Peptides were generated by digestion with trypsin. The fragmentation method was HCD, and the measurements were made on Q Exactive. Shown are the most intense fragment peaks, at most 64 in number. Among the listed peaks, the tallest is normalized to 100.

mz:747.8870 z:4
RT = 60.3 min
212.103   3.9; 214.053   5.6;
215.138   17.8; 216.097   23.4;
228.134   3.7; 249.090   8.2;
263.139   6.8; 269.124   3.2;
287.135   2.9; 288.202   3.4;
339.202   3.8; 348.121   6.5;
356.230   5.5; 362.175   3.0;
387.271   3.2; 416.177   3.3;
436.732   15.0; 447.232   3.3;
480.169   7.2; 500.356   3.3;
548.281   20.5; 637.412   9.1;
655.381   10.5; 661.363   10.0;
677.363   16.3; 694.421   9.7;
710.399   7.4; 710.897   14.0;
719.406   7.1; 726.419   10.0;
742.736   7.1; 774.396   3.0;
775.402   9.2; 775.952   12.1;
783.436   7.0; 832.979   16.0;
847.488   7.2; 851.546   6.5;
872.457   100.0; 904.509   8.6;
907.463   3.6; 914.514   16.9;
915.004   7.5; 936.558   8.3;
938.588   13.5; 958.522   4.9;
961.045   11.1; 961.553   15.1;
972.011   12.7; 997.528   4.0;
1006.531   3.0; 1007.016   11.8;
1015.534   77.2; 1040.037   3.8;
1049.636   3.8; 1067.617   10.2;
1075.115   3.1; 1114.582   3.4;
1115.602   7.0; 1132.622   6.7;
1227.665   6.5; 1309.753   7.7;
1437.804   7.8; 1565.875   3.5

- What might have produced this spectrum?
  NTAEM[Oxidation]YDNILNKPLQLK[GG]PNITNSAR 0.95

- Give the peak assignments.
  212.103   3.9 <?>; 214.053   5.6 <?>;
215.138   17.8 <?>; 216.097   23.4 <b2+>;
228.134   3.7 <?>; 249.090   8.2 <?>;
263.139   6.8 <?>; 269.124   3.2 <b3-H2O+>;
287.135   2.9 <b3+>; 288.202   3.4 <?>;
339.202   3.8 <internal PLQ>; 348.121   6.5 <internal AEM[Oxidation]>;
356.230   5.5 <internal LNK>; 362.175   3.0 <?>;
387.271   3.2 <?>; 416.177   3.3 <b4+>;
436.732   15.0 <y8++>; 447.232   3.3 <y4+>;
480.169   7.2 <?>; 500.356   3.3 <?>;
548.281   20.5 <y5+>; 637.412   9.1 <?>;
655.381   10.5 <?>; 661.363   10.0 <y6+>;
677.363   16.3 <?>; 694.421   9.7 <internal PLQLK[GG]>;
710.399   7.4 <?>; 710.897   14.0 <?>;
719.406   7.1 <?>; 726.419   10.0 <?>;
742.736   7.1 <?>; 774.396   3.0 <?>;
775.402   9.2 <y7+>; 775.952   12.1 <?>;
783.436   7.0 <y13++>; 832.979   16.0 <?>;
847.488   7.2 <y14++>; 851.546   6.5 <?>;
872.457   100.0 <y8+>; 904.509   8.6 <y15++>;
907.463   3.6 <?>; 914.514   16.9 <?>;
915.004   7.5 <?>; 936.558   8.3 <?>;
938.588   13.5 <?>; 958.522   4.9 <?>;
961.045   11.1 <y16++>; 961.553   15.1 <y16++ isotope>;
972.011   12.7 <?>; 997.528   4.0 <?>;
1006.531   3.0 <?>; 1007.016   11.8 <?>;
1015.534   77.2 <?>; 1040.037   3.8 <?>;
1049.636   3.8 <?>; 1067.617   10.2 <?>;
1075.115   3.1 <?>; 1114.582   3.4 <y9+>;
1115.602   7.0 <?>; 1132.622   6.7 <?>;
1227.665   6.5 <y10+>; 1309.753   7.7 <?>;
1437.804   7.8 <?>; 1565.875   3.5 <y13+>